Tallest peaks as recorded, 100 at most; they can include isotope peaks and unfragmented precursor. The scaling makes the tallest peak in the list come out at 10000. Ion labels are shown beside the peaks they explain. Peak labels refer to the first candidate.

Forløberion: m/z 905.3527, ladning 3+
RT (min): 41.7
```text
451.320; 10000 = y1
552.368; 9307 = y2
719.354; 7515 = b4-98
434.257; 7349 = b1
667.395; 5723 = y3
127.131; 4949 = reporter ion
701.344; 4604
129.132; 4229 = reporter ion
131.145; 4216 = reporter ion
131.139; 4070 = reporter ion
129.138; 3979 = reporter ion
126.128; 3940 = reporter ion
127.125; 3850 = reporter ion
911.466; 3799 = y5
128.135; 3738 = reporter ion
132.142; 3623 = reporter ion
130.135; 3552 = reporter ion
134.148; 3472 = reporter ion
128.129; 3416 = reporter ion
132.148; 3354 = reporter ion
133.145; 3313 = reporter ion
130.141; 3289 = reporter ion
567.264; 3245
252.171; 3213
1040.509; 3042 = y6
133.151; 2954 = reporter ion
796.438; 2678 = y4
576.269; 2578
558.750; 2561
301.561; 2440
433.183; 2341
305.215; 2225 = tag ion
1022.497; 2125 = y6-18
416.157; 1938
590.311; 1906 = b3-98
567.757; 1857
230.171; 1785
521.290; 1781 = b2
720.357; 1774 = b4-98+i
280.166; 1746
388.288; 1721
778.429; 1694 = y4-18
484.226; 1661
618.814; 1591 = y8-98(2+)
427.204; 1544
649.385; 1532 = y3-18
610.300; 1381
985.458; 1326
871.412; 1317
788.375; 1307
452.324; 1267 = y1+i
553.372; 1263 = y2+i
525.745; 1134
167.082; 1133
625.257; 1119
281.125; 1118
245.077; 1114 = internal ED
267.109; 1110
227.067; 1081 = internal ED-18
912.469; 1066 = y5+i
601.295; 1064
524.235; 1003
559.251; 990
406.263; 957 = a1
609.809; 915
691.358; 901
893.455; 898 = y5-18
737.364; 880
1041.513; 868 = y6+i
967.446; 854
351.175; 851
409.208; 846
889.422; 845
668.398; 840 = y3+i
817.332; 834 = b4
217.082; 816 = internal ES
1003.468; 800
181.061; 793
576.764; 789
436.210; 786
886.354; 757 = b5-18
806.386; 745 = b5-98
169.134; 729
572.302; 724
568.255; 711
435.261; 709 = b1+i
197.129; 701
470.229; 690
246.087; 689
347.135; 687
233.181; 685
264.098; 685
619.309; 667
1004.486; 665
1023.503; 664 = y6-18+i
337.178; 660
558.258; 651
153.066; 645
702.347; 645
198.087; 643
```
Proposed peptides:
1. [TMTpro]-ESS[Phospho]EST[Phospho]NT[Phospho]T[Phospho]IEDEDTK[TMTpro] | 60%
2. [TMTpro]-ESSES[Phospho]T[Phospho]NT[Phospho]T[Phospho]IEDEDTK[TMTpro] | 25%
3. [TMTpro]-ESS[Phospho]ES[Phospho]TNT[Phospho]T[Phospho]IEDEDTK[TMTpro] | 10%
Protein: Calcium/calmodulin-dependent protein kinase type II subunit alpha (Camk2a, P11798)
Residues: 329-344
Species: Mus musculus
Precursor neutral mass: 2713.036 Da

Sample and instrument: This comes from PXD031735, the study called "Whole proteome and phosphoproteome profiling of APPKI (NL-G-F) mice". In terms of species, the sample is from Mus musculus. The sample: material: brain. Enzyme used for proteolysis: trypsin. These are HCD spectra acquired on Q Exactive HF.